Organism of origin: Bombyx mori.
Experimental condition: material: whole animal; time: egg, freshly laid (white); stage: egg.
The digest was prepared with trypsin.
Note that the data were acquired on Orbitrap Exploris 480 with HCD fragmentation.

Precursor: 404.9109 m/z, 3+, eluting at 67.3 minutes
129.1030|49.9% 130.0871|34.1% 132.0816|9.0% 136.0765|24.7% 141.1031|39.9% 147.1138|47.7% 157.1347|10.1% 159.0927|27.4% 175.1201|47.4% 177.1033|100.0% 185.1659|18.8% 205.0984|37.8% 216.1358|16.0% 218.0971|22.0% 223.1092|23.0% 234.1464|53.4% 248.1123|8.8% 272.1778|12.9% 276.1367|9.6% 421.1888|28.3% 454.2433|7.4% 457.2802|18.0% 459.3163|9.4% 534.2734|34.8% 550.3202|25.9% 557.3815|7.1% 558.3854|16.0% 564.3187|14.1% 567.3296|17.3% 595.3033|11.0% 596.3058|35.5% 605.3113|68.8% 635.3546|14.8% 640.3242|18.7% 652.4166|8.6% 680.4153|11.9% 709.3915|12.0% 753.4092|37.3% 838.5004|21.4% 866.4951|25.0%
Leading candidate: IWARPELISK
Chance of being right: 99%
Modified residues: none | Mass error: +6.8 ppm | Explained intensity: 36% | Bond coverage: 6 of 9
What each peak is: y2 = 234.1464, y1-H2O = 129.1030, y1 = 147.1138, b6 = 753.4092, y1-NH3 = 130.0871, W immonium = 159.0927, y9++ = 550.3202, b7 = 866.4951, a7 = 838.5004, y8++ = 457.2802, y2-H2O = 216.1358, a2 = 272.1778, int. ARPE = 454.2433